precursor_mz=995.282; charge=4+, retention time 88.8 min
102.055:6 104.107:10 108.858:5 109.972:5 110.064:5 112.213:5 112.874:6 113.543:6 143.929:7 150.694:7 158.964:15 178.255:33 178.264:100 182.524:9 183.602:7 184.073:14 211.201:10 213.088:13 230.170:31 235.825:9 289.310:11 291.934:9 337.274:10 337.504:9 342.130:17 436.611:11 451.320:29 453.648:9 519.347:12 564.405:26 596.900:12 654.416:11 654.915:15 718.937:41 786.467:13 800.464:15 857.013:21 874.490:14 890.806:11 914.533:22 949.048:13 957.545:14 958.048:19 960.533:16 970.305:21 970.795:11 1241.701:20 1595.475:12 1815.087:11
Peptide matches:
- [+304.2071]-TLQK[+304.2071]LDEYLNSPLPDEIDENSM[+15.9949]EDIK[+304.2071] | 90%
PTMs: a TMTpro tag on the N-terminus, a TMTpro tag on K4, oxidation on M22 and a TMTpro tag on K26
Chemical formula: C155[13C]21H284N34[15N]6O60S
Matched intensity: 32%
Backbone bonds with an ion: 9 of 25
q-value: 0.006
Protein: Chloride intracellular channel protein 4 (Clic4, Q9QYB1)
Protein positions: 147-172
Protein's organism: Mus musculus
Observed mass: 3977.099 Da
Peak assignments: immonium E 102.055 | PDE internal 342.130 | y1 451.320 | b2 519.347 | y2 564.405 | b5++ 596.900 | b6++ 654.416 | b6++ M+1 654.915 | b7++ 718.937 | b8++ 800.464 | b9++ 857.013 | b11++ 957.545 | b11++ M+1 958.048

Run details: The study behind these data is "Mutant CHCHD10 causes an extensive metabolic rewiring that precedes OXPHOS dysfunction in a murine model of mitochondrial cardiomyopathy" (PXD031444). The material is from Mus musculus. Experimental condition: material: heart. Peptides were produced with trypsin as the protease. Recorded with HCD fragmentation (instrument: Orbitrap Fusion Lumos).